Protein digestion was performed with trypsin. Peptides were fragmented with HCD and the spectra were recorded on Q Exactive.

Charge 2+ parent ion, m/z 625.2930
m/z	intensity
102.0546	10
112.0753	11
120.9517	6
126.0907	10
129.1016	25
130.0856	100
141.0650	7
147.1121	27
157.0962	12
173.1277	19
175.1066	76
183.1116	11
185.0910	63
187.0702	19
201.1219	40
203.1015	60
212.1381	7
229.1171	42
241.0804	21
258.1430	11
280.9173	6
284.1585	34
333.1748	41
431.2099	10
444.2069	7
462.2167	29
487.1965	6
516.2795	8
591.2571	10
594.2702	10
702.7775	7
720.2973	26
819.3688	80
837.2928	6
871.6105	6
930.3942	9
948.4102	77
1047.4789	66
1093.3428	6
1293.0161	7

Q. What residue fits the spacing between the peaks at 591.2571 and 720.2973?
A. The spacing of 129.0402 matches glutamate (E), whose residue mass is 129.0426.

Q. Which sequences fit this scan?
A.
1. TTVEVEEEGEK, probability 0.99

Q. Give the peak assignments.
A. {"147.1121": "y1", "333.1748": "y3", "462.2167": "y4", "591.2571": "y5", "720.2973": "y6", "819.3688": "y7", "948.4102": "y8", "1047.4789": "y9", "203.1015": "b2", "431.2099": "b4", "129.1016": "y1-H2O", "130.0856": "y1-NH3", "258.1430": "y2-H2O", "444.2069": "y4-H2O", "930.3942": "y8-H2O", "185.0910": "b2-H2O", "284.1585": "b3-H2O", "175.1066": "a2", "173.1277": "internal-TV-CO", "183.1116": "internal-TV-H2O", "187.0702": "internal-EG", "201.1219": "internal-TV", "229.1171": "internal-VE", "102.0546": "Imm-E"}

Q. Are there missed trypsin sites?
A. No, none.

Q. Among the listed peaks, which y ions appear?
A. y1, y3, y4, y5, y6, y7, y8 and y9.

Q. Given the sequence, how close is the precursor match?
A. Using the theoretical m/z of 625.2933, one obtains an error of -0.6 ppm.

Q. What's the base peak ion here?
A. Peak at m/z 130.0856, assigned y1-NH3: the last residue (K), charge 1+ after loss of ammonia.